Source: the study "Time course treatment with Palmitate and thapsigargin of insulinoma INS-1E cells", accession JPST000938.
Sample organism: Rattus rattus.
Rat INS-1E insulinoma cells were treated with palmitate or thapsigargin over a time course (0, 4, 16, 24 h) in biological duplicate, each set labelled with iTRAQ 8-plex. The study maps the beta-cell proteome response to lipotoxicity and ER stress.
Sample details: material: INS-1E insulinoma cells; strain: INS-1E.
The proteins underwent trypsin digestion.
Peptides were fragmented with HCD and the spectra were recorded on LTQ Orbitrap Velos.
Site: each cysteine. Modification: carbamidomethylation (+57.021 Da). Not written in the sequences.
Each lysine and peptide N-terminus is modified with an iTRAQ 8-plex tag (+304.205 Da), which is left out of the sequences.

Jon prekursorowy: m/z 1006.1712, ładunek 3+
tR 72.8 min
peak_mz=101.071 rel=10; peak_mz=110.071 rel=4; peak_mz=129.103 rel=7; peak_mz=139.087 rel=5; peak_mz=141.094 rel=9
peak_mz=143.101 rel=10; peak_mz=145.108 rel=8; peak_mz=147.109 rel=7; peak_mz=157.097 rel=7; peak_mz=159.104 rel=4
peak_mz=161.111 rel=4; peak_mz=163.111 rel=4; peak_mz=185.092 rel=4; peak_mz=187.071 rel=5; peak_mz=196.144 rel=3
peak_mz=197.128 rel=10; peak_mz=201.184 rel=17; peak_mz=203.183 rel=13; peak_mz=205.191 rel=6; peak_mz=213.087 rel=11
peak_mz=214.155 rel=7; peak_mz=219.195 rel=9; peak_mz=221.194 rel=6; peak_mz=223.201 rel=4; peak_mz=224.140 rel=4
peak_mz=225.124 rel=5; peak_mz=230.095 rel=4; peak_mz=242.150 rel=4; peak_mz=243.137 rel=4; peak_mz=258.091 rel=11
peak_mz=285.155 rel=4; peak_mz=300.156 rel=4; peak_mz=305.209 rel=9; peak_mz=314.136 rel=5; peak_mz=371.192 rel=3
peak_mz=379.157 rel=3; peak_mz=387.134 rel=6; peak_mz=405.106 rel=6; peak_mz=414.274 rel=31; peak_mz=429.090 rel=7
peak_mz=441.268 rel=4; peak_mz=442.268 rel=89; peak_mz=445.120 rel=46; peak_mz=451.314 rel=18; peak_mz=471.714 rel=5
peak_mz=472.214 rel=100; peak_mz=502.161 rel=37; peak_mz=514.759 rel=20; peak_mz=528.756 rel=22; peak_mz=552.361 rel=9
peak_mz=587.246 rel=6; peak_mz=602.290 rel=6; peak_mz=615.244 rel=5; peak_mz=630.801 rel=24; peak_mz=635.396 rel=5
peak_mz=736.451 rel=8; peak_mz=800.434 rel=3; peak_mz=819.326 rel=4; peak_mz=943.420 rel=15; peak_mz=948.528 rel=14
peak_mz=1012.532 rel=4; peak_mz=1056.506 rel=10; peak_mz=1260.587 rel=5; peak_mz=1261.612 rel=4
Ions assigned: 451.314 -> y1 +K | 552.361 -> y2 +T | 800.434 -> y4 +TM[+15.9949] | 1012.532 -> y6 +PD | 442.268 -> b1 +H | 943.420 -> b5 | 472.214 -> b5 2+ | 1056.506 -> b6 +I | 528.756 -> b6 2+ | 602.290 -> b7 2+ +F | 1260.587 -> b8 +G | 630.801 -> b8 2+ | 635.396 -> y3-CH4SO | 736.451 -> y4-CH4SO | 948.528 -> y6-CH4SO | 414.274 -> a1 | 129.103 -> int. GV-CO | 157.097 -> int. GV | 185.092 -> int. PD-CO | 187.071 -> int. EG | 213.087 -> int. PD | 214.155 -> int. QL-CO | 225.124 -> int. LE-H2O | 230.095 -> int. PC-CO | 242.150 -> int. QL | 243.137 -> int. LE | 258.091 -> int. PC | 285.155 -> int. GVQ | 300.156 -> int. LEG | 314.136 -> int. PDT | 371.192 -> int. QLE | 387.134 -> int. PCE | 405.106 -> int. CED | 502.161 -> int. PCED | 615.244 -> int. PCEDI | 101.071 -> imm(Q) | 110.071 -> imm(H) | 305.209 -> whole tag
Interpretation: HPCEDIFGVQLEGAFPDTM[+15.9949]TK (confidence 90%)
Modified residues: oxidation on M19 | Molecular formula: C119[13C]14H206N32[15N]2O41S2 | Mass error: -0.5 ppm | Intensity explained: 70% | Backbone bonds with an ion: 9 of 20 | Protein match: tRNA-dihydrouridine(47) synthase [NAD(P)(+)]-like (Dus3l, Q3KRC5) | Precursor neutral mass: 3015.492 Da | Stretches of unproven order: P2-D5, V9-F15, P16-D17, T18-M19